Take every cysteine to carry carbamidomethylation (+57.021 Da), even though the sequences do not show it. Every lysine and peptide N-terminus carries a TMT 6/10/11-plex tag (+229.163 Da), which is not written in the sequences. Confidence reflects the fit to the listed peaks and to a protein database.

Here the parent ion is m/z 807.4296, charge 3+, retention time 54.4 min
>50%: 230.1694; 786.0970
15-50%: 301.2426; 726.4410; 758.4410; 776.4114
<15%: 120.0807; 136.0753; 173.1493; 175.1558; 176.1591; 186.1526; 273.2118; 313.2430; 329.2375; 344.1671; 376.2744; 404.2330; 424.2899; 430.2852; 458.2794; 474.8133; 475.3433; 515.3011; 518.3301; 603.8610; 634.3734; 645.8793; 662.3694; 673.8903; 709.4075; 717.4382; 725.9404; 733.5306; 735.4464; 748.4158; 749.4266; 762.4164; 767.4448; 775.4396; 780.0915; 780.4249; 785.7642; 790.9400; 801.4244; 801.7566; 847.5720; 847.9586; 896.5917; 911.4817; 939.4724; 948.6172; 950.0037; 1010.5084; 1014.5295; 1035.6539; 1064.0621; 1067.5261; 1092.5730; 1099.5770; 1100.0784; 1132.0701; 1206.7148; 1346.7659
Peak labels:
y1 +K	376.2744
y2 +K	733.5306
y3 +N	847.5720
y3++	424.2899
y4 +T	948.6172
y4++	474.8133
y5 +S	1035.6539
y5++	518.3301
y7 +GN	1206.7148
y7++	603.8610
b1 +V	329.2375
b2 +E	458.2794
b3 +G	515.3011
b4 +F	662.3694
b5 +N	776.4114
b6 +Y	939.4724
b7 +A	1010.5084
b8 +G	1067.5261
y9-CH4SO	1346.7659
a1	301.2426
a2	430.2852
a4	634.3734
a5	748.4158
a6	911.4817
parent-CH4SO+++	786.0970
parent-H2O+++	801.4244
parent-NH3+++	801.7566
imm F	120.0807
imm Y	136.0753
whole tag	230.1694
Best candidate: VEGFNYAGM[Oxidation]GNSTNKK - 99%
Modifications: oxidation on M9
Protein's organism: Mus musculus
Precursor neutral mass: 2419.267 Da
Residues whose order the peaks leave open: G10-N11

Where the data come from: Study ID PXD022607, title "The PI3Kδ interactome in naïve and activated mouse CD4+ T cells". The biological source of the sample is Mus musculus. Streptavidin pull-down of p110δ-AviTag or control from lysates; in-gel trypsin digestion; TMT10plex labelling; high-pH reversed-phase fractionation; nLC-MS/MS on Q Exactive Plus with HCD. Conditions of this sample: material: CD4+ T cell blasts; extract: streptavidin affinity purification; mixed: p110δ-AviTag vs control pull-down, unstimulated vs TCR-stimulated. The digest was prepared with trypsin. Instrument used: Q Exactive Plus. Fragmentation used: HCD.